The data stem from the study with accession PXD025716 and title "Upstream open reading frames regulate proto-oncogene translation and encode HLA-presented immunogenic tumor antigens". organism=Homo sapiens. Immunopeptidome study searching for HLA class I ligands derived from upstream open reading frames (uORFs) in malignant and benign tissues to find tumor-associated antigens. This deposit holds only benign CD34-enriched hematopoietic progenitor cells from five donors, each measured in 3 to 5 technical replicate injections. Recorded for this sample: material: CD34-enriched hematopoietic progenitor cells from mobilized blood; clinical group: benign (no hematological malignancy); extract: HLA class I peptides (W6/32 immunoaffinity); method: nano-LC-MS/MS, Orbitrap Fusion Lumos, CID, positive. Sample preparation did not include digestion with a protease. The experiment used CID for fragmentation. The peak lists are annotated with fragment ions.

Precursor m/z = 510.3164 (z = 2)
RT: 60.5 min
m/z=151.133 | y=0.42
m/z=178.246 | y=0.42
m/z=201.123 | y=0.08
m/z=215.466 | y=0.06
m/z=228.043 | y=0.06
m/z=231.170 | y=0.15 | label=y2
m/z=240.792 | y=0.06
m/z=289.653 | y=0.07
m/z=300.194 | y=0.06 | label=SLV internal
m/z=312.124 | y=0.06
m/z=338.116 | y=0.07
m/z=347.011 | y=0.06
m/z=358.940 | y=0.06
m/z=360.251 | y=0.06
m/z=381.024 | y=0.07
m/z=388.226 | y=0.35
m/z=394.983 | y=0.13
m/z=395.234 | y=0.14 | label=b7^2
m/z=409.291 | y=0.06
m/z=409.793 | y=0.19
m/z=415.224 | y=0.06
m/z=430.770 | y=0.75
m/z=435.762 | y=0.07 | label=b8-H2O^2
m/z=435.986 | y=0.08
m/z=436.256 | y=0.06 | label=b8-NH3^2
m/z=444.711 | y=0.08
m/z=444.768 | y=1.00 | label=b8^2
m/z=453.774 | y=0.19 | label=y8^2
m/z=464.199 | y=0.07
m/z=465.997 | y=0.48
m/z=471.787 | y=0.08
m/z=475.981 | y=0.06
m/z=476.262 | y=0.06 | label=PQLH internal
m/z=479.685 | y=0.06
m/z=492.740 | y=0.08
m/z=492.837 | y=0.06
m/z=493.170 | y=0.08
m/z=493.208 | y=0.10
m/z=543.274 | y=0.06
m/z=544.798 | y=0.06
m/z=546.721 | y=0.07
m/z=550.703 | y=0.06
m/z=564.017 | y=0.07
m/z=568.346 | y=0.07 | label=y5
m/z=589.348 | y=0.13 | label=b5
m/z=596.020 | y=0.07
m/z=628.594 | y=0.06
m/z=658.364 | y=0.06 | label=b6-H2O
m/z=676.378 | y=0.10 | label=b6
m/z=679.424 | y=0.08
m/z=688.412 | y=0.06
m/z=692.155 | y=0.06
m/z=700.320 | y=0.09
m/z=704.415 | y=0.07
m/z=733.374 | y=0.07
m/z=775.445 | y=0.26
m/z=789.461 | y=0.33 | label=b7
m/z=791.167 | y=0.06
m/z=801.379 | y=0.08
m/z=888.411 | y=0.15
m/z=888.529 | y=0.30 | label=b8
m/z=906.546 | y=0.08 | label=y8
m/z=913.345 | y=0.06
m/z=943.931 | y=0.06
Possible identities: {"LPQLHSLVL": 0.98}
Mods: none; Chemical formula: C48H82N12O12; Calculated mass: 1018.6175 Da; Precursor error: +0.7 ppm; Matched intensity: 32%; Source protein: Leucine-rich repeat-containing protein 47 (LRRC47, Q8N1G4); Taxon: Homo sapiens; Measured neutral mass: 1018.618 Da; Order not fixed by the main ion series: P2-L4